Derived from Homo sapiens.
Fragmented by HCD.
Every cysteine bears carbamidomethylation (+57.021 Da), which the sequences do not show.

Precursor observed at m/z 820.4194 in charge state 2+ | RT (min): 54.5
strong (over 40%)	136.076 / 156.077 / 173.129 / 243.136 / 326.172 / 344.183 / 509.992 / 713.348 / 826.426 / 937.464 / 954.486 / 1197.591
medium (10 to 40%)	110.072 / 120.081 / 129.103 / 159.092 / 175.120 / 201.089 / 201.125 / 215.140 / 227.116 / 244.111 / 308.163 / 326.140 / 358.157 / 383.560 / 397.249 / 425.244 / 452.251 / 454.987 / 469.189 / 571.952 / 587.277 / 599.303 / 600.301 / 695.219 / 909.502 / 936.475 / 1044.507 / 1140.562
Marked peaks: imm. H = 110.072, y1 = 156.077, imm. W = 159.092, internal TV-CO = 173.129, internal TV = 201.125, a2 = 215.140, y2 = 227.116, b2 = 243.136, internal GW = 244.111, b3-H2O = 326.172, b3 = 344.183, y3 = 358.157, b4-H2O = 425.244, y4-NH3 = 469.189, y5 = 599.303, y6 = 713.348, y7 = 826.426, b8-H2O = 909.502, y8-NH3 = 937.464, y8 = 954.486, y9 = 1140.562, y10 = 1197.591
Candidate: LETVGWQLNLQMAH
Certainty: confident, 99%
Chemical formula: C73H114N20O21S; Error: +3.3 ppm; Intensity explained: 75%; Observed mass: 1638.824 Da; Order not fixed by the main ion series: L1-E2, L10-Q11